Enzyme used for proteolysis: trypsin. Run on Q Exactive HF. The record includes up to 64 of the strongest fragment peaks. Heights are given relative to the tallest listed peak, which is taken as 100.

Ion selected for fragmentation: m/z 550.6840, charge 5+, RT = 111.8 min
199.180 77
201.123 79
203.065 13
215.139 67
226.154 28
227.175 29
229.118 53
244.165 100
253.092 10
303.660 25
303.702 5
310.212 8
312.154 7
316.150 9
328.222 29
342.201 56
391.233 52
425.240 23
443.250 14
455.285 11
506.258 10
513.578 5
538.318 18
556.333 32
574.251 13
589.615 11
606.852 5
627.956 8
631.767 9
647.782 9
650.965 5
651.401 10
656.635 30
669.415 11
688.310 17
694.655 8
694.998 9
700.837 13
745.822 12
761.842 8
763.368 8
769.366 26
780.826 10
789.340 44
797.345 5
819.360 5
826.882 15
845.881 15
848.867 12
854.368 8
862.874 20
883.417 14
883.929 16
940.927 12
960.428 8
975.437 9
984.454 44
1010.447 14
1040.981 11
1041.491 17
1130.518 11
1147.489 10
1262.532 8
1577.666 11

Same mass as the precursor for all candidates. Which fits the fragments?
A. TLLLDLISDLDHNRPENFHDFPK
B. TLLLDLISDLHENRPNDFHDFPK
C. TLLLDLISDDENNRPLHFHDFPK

Answer: A, TLLLDLISDLDHNRPENFHDFPK. The b and y ion matches total 16 for A, 13 for B and 12 for C.

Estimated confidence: 0.98
Explained peaks:
- 199.180: internal LL-CO
- 201.123: internal IS
- 203.065: internal SD
- 215.139: b2
- 226.154: y2-H2O
- 227.175: internal LL
- 229.118: internal LD
- 244.165: y2
- 253.092: internal DH
- 310.212: b3-H2O
- 316.150: internal ISD
- 328.222: b3
- 342.201: internal LLD
- 391.233: y3
- 455.285: internal LLLD
- 506.258: y4
- 538.318: b5-H2O
- 556.333: b5
- 651.401: b6-H2O
- 656.635: y16^3+
- 669.415: b6
- 700.837: y11^2+
- 769.366: y12^2+
- 826.882: y13^2+
- 883.417: y14^2+
- 940.927: y15^2+
- 975.437: y16-H2O^2+
- 984.454: y16^2+
- 1040.981: y17^2+
- 1041.491: y17^2+ iso1
- 1130.518: y9